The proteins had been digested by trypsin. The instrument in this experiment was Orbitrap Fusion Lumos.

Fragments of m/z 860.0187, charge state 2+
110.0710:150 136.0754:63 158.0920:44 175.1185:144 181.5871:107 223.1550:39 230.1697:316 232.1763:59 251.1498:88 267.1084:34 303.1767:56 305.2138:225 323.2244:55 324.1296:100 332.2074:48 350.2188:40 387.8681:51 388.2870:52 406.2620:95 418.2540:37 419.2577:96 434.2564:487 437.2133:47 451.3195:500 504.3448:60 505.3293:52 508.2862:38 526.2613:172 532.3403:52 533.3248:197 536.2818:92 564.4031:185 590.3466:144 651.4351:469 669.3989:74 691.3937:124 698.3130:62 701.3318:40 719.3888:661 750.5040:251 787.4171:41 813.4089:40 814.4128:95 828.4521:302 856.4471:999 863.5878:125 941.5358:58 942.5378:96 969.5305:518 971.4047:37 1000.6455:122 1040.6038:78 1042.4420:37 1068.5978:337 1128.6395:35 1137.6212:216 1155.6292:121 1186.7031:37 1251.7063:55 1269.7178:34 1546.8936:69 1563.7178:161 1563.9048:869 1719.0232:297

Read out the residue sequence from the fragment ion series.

For the precursor at m/z 860.0187 in charge state 2+, the neutral mass is 1718.023 Da.

Reading from the C-terminal end, the y series starts at water plus a proton (19.018):
y1 451.3195: +432.3017 = K(+304.21)
y2 564.4031: +113.0836 = L/I
y3 651.4351: +87.0320 = S
y4 750.5040: +99.0689 = V
y5 863.5878: +113.0838 = L/I
y6 1000.6455: +137.0577 = H
y8 1186.7031: +186.0576 = a gap that may be A + D, or E + G (this step gives no order)
Whole peptide (MH+) minus the last y ion: 532.33 = a gap that may be D + L/I, or E + V, after taking off the terminal +304.21 (this step gives no order)

b series, reading in from the N-terminus, initial value a proton (1.007):
b1 434.2564: +433.2491 = E with the terminal +304.21
b2 533.3248: +99.0684 = V
b3 590.3466: +57.0218 = G
b4 719.3888: +129.0422 = E
b5 856.4471: +137.0583 = H
b6 969.5305: +113.0834 = L/I
b7 1068.5978: +99.0673 = V
b8 1155.6292: +87.0314 = S
Remaining mass between the last b ion and MH+ - H2O: 545.39 = a gap that may be K(+304.21) + L/I (this step gives no order)

The peptide comes out as (+304.21)-EVGEHLVSIK(+304.21), calculated mass 1718.022 Da. The steps do not tell L from I, so the letters chosen there are not shown by the ladders.

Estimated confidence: 0.99
Fragment ions:
  856.4471 b5
  719.3888 b4
  969.5305 b6
  451.3195 y1
  434.2564 b1
  651.4351 y3
  1068.5978 b7
  828.4521 a5
  1719.0232 p
  750.5040 y4
  305.2138 tag ion
  1137.6212 b8-H2O
  533.3248 b2
  564.4031 y2
  110.0710 imm(H)
  590.3466 b3
  863.5878 y5
  691.3937 a4
  1000.6455 y6
  1155.6292 b8
  324.1296 internal-GEH
  406.2620 a1
  251.1498 internal-HL
  1040.6038 a7
  941.5358 a6
  505.3293 a2
  437.2133 internal-GEHL
  350.2188 internal-HLV
  223.1550 internal-HL-CO
  1186.7031 y8
  267.1084 internal-EH